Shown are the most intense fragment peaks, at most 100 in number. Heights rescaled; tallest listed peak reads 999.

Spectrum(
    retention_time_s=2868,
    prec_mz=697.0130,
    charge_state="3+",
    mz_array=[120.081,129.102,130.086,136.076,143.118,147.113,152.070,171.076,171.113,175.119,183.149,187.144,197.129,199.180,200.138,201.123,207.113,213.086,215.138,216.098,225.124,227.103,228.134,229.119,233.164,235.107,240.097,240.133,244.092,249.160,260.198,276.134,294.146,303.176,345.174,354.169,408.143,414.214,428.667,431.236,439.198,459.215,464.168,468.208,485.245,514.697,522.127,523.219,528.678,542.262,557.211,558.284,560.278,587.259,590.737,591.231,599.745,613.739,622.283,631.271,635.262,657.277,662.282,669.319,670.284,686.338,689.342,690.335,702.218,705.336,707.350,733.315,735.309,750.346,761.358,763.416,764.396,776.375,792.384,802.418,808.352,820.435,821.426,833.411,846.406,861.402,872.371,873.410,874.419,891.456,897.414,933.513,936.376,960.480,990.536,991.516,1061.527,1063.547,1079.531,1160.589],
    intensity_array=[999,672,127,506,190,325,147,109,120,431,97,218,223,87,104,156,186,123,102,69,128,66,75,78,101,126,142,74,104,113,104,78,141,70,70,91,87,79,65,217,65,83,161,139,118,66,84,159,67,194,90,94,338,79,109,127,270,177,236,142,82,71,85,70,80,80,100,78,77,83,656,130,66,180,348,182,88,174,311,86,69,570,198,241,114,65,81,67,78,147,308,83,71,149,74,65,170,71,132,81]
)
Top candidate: KLDFSSGGVSTIFQVNDM(ox)K
Estimated probability: 0.99
Modified residues: oxidation on M18
Formula: C91H145N23O31S
Calculated mass: 2088.0198 Da
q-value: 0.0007
Observed mass: 2088.017 Da
Residues the ladder does not order: K1-G8, S10-T11, N16-D17
Annotation: 120.081 is immonium F, 129.102 is y1-H2O, 130.086 is y1-NH3, 147.113 is y1, 294.146 is y2, 345.174 is y3-CH4SO, 523.219 is y4, 558.284 is y5-CH4SO, 622.283 is y5, 669.319 is y12-NH3²⁺, 733.315 is y6-NH3, 750.346 is y6, 764.396 is a8, 792.384 is b8, 833.411 is y7-CH4SO, 874.419 is b9-NH3, 891.456 is b9, 897.414 is y7, 960.480 is b10-H2O, 1061.527 is b11-H2O, 1079.531 is b11

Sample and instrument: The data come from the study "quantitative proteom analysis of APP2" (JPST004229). The origin of the sample is Arabidopsis thaliana. The protease used was trypsin. The spectra come from Orbitrap Exploris 480, and fragmentation was by HCD.